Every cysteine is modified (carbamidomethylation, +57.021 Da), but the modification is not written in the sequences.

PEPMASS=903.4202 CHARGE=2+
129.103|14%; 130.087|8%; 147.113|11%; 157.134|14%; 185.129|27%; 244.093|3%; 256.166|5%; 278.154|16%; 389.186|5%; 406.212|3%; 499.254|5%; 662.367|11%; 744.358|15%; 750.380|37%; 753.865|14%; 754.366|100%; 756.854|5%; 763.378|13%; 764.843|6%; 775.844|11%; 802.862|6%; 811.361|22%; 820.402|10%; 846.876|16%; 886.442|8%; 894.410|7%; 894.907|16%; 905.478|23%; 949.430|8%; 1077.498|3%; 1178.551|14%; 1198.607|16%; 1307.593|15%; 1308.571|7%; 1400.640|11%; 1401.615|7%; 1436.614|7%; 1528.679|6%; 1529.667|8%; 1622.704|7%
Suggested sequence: IAANEETQEREEQMK
Est. probability: 99%
Modified residues: none
Mass error: -0.2 ppm
Matched intensity: 49%
Cleavages seen: 12 of 14
Protein's organism: Homo sapiens
Residues whose order the peaks leave open: R10-E12
Peaks accounted for:
185.13  b2
811.36  y13++
846.88  y14++
278.15  y2
894.91  prec-NH3++
1307.59  y10
1178.55  y9
129.10  y1-H2O
157.13  a2
775.84  y12++
147.11  y1
1400.64  b12
820.40  y6
130.09  y1-NH3
949.43  y7
894.41  prec-H2O++
1436.61  y11
1528.68  b13
764.84  b13++
389.19  y3-NH3
256.17  b3
499.25  b5
244.09  int(NE)
1077.50  y8
406.21  y3

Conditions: Sample origin: Homo sapiens. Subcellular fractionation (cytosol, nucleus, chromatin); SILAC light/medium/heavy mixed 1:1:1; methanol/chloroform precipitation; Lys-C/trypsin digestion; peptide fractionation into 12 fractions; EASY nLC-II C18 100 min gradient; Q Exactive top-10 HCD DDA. Conditions of this sample: material: cultured cells; method: SILAC triplex (light, medium, heavy), Q Exactive HCD DDA; mixed cell types: embryonic stem cells, embryonic stem cell-derived MSC, bone marrow-derived MSC; extract: cytosolic protein fraction; fraction: 1. Precursors were fragmented using HCD.